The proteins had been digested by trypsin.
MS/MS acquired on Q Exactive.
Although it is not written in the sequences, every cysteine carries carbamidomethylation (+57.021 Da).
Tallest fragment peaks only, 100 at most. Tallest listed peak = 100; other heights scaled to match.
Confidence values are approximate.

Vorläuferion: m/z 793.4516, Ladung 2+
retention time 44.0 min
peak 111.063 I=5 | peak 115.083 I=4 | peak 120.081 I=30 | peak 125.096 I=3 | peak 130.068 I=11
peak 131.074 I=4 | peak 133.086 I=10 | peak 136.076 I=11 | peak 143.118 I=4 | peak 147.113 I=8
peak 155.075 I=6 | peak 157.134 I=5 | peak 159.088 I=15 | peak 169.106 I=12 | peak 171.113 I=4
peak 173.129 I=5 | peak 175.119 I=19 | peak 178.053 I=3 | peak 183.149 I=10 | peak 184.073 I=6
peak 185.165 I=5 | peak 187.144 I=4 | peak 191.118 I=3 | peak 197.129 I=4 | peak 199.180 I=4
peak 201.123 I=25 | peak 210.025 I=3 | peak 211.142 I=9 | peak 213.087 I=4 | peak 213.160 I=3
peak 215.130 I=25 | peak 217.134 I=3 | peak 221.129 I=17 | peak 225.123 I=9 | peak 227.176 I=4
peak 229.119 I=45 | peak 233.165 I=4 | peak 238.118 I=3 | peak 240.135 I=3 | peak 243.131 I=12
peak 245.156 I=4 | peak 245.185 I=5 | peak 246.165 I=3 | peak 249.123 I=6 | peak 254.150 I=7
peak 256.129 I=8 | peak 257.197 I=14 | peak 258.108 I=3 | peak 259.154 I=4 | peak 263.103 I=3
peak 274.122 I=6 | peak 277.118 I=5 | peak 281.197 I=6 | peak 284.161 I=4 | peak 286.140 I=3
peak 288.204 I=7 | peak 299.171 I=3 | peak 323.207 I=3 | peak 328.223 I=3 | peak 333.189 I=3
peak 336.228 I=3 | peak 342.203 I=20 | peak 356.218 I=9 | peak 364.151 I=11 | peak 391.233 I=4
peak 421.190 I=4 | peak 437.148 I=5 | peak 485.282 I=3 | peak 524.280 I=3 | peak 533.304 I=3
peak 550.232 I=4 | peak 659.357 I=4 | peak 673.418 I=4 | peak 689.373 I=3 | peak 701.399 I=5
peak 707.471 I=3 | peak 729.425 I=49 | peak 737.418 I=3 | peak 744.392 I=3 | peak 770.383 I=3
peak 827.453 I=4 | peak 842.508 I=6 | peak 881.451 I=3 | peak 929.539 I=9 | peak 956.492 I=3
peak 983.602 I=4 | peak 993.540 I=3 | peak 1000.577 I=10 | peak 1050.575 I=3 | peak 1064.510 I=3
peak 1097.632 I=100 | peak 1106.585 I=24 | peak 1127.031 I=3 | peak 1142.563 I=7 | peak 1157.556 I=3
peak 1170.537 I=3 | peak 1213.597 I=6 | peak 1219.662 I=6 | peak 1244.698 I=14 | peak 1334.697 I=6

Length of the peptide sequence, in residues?
It contains 15 residues.

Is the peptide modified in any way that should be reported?
None.

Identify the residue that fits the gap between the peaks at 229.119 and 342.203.
The residue mass of leucine or isoleucine (L/I) is 113.084, which matches the gap of 113.084.

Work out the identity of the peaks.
{"imm. F": 120.081, "y1": 175.119, "internal-PV": 197.129, "internal-II-28": 199.180, "a2": 201.123, "internal-II": 227.176, "b2": 229.119, "internal-PAS-18": 238.118, "internal-PAS": 256.129, "internal-PVS": 284.161, "y3": 333.189, "b3": 342.203, "y5": 533.304, "y7": 729.425, "b7": 744.392, "y8": 842.508, "y9": 929.539, "y10": 1000.577, "y11": 1097.632, "y12": 1244.698}

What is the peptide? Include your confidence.
DIIFPASIPVSISAR
Chance of being right: 0.99
Probably mixed in: TFDLGGGELLYELR, charge 2, m/z 791.91; its peaks: b2 249.123, y2 288.204, b3 364.151, y10 1106.585, y11 1219.662, y12 1334.697